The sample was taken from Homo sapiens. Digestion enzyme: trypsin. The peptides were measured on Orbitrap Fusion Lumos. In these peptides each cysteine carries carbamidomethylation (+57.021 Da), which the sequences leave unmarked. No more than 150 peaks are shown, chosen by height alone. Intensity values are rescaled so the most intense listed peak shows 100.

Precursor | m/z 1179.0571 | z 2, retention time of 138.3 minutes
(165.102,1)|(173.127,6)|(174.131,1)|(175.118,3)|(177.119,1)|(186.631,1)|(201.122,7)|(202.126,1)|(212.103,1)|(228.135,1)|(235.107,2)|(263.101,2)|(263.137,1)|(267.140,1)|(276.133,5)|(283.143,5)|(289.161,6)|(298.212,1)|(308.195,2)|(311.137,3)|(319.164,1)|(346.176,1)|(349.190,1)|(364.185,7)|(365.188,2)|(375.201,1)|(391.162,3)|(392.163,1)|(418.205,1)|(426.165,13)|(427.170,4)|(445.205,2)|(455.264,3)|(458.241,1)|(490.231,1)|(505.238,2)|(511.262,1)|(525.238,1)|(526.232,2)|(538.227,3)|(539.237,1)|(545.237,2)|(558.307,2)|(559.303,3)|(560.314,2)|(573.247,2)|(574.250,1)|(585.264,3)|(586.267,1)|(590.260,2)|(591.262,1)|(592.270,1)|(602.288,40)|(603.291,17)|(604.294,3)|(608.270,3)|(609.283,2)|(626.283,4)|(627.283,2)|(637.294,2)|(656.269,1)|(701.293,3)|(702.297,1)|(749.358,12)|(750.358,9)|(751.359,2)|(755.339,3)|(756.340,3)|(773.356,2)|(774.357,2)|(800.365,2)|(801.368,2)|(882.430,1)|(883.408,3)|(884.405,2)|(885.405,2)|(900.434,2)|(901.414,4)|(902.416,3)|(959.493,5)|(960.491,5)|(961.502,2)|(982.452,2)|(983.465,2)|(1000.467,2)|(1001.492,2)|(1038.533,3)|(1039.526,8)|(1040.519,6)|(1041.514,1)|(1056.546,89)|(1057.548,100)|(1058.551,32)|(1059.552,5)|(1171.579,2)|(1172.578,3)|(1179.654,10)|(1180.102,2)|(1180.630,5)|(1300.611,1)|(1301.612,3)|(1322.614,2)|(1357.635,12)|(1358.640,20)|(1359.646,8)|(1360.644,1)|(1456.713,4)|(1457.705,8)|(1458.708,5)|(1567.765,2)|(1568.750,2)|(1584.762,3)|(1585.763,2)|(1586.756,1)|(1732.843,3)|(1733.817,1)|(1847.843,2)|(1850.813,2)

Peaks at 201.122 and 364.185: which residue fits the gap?
The observed gap, 163.063, agrees with the residue mass of tyrosine (Y), 163.063.

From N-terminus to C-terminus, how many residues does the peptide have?
Its length is 20 residues.

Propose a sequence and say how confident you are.
TVYFDFQVGEDPPLFPSENR [confident]

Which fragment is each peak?
  175.118 y1
  289.161 y2
  418.205 y3
  505.238 y4
  602.288 y5
  749.358 y6
  959.493 y8
  1056.546 y9
  1171.579 y10
  1300.611 y11
  1357.635 y12
  1456.713 y13
  1584.762 y14
  201.122 b2
  364.185 b3
  511.262 b4
  626.283 b5
  773.356 b6
  901.414 b7
  1000.467 b8
  585.264 y5-17
  1038.533 y9-18
  1039.526 y9-17
  346.176 b3-18
  608.270 b5-18
  755.339 b6-18
  883.408 b7-18
  982.452 b8-18
  983.465 b8-17
  173.127 a2
  228.135 int. QV
  235.107 int. FD-28
  263.101 int. FD
  263.137 int. VY
  276.133 int. FQ
  283.143 int. YF-28
  308.195 int. PPL
  311.137 int. YF
  375.201 int. FQV
  391.162 int. DFQ
  426.165 int. YFD
  455.264 int. PPLF
  490.231 int. DFQV
  538.227 int. FDFQ
  174.131 a2 13C
  202.126 b2 13C
  365.188 b3 13C
  392.163 int. DFQ 13C
  427.170 int. YFD 13C
  586.267 y5-17 13C
  603.291 y5 13C
  604.294 y5 13C2
  627.283 b5 13C
  750.358 y6 13C
  751.359 y6 13C2
  756.340 b6-18 13C
  774.357 b6 13C
  884.405 b7-18 13C
  885.405 b7-18 13C2
  902.416 b7 13C
  960.491 y8 13C
  961.502 y8 13C2
  1057.548 y9 13C
  1058.551 y9 13C2
  1059.552 y9 13C3
  1358.640 y12 13C
  1359.646 y12 13C2
  1360.644 y12 13C3
  1585.763 y14 13C
  1586.756 y14 13C2

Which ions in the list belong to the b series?
b2, b3, b4, b5, b6, b7 and b8.

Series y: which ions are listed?
y1, y2, y3, y4, y5, y6, y8, y9, y10, y11, y12, y13 and y14.